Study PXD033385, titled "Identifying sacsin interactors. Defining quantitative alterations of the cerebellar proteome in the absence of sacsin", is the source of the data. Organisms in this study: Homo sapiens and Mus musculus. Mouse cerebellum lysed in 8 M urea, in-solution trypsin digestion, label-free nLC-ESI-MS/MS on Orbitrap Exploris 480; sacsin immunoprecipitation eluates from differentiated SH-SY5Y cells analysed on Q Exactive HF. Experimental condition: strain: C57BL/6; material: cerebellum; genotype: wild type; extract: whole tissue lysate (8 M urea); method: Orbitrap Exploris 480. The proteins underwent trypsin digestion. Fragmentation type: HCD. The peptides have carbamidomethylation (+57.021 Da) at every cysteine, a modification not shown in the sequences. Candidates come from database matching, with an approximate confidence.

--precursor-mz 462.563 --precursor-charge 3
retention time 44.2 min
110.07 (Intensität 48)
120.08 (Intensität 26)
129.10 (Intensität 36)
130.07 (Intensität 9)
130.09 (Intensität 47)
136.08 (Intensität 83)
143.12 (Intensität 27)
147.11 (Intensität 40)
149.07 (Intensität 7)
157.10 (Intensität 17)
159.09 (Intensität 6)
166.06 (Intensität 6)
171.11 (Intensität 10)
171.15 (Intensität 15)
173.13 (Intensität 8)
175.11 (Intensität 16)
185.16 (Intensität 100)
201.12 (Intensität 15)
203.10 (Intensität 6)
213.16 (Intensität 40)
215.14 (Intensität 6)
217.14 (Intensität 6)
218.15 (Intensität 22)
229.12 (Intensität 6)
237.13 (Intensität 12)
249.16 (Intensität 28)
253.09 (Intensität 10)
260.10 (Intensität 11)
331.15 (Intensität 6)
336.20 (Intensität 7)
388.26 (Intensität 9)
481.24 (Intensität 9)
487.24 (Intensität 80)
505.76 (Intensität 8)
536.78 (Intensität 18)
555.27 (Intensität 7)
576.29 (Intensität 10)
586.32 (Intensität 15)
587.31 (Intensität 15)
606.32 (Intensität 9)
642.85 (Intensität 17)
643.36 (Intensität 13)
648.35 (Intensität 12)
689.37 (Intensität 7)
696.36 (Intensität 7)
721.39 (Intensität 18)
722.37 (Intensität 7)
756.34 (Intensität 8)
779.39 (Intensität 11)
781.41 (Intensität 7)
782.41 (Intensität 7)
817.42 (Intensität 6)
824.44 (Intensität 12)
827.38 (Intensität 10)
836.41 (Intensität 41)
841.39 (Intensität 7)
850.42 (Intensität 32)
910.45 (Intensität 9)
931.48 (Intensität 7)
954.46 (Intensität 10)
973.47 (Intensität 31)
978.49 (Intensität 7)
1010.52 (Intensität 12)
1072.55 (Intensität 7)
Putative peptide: YIMQAMDVMRK
Probability correct: 99%
Theoretical neutral mass: 1384.6665 Da
Share of listed intensity explained: 27%
Bonds covered: 6 of 10
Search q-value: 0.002
Residues whose order the peaks leave open: Y1-I2, D7-R10
Peak identities: imm Y (136.08), y1-NH3 (130.09), y1 (147.11), y1-H2O (129.10), y7 (850.42), a2 (249.16), y5 (648.35), y6 (779.39), y8-NH3++ (481.24), y8 (978.49), y9++ (555.27), int. MQA (331.15)